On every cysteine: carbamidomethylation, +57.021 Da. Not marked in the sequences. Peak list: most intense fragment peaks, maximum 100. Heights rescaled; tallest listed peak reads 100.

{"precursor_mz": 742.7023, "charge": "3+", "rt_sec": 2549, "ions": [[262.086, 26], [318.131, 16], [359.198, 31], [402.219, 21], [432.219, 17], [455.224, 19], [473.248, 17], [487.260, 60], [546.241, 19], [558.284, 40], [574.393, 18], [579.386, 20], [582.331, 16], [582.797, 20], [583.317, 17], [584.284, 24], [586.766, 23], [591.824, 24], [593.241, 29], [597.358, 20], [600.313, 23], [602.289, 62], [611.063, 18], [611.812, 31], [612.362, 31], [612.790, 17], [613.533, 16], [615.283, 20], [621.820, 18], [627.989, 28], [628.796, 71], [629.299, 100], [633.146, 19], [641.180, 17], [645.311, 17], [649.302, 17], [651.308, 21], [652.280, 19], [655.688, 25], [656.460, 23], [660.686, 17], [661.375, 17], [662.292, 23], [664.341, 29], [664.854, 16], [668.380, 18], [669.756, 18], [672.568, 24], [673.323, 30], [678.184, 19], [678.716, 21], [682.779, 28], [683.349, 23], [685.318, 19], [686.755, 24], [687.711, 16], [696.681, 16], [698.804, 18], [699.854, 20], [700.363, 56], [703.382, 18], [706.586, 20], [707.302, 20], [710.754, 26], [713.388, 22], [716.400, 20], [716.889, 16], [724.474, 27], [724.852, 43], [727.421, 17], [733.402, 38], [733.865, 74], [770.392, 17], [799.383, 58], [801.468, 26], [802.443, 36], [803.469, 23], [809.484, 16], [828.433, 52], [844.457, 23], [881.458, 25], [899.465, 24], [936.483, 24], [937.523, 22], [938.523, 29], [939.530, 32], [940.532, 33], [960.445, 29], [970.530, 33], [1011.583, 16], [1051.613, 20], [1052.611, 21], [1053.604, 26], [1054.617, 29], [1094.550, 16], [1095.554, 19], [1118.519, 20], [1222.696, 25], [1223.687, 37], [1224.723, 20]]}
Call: APSQAFAETGPQAAAQAAAGAPSR, 0.90
Calculated monoisotopic mass: 2225.0825 Da
Explained intensity: 17%
Protein match: Corepressor complex CRC230 (CRC230, S8EVD3)
Peak labels:
359.198,y3
487.260,y5
700.363,y8
828.433,y9
899.465,y10
455.224,b5
602.289,b6
673.323,b7
960.445,b10
683.349,y8-17
881.458,y10-18
584.284,b6-18

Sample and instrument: The material is from Toxoplasma gondii ME49. Sample details: extract: streptavidin enrichment of biotinylated proteins, in-gel tryptic digest. Proteins were proteolysed with trypsin.